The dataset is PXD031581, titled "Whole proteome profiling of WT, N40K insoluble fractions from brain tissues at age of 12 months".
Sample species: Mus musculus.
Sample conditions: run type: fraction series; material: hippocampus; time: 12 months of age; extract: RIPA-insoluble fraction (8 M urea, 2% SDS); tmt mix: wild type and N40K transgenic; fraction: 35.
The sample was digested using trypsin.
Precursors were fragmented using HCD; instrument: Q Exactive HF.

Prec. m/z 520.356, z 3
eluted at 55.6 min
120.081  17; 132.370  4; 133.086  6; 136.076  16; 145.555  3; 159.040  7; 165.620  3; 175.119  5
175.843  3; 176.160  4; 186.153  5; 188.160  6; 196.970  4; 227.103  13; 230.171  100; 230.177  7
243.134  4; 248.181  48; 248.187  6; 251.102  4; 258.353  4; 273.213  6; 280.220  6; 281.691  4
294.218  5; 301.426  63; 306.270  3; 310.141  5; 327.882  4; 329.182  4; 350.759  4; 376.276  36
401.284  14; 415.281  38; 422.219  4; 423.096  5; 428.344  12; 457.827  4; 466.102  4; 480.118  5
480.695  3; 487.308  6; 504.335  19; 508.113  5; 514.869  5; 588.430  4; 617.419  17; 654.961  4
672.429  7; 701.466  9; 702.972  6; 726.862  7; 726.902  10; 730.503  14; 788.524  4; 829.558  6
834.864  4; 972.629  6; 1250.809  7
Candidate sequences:
1. [TMT6plex]-K[TMT6plex]LELLQK[TMT6plex], probability 0.98
Elemental formula: C64[13C]12H134N13[15N]3O17; Monoisotopic mass: 1558.0426 Da; Intensity explained: 39%; Protein: Formin-2 (Fmn2, Q9JL04); Neutral mass: 1558.046 Da; Residues whose order the peaks leave open: none
Ion assignments:
230.17	tag ion
415.28	b3^2
376.28	y1
504.34	y2
617.42	y3
730.50	y4
829.56	b3
487.31	y2-17
972.63	y6
294.22	b1^2
350.76	b2^2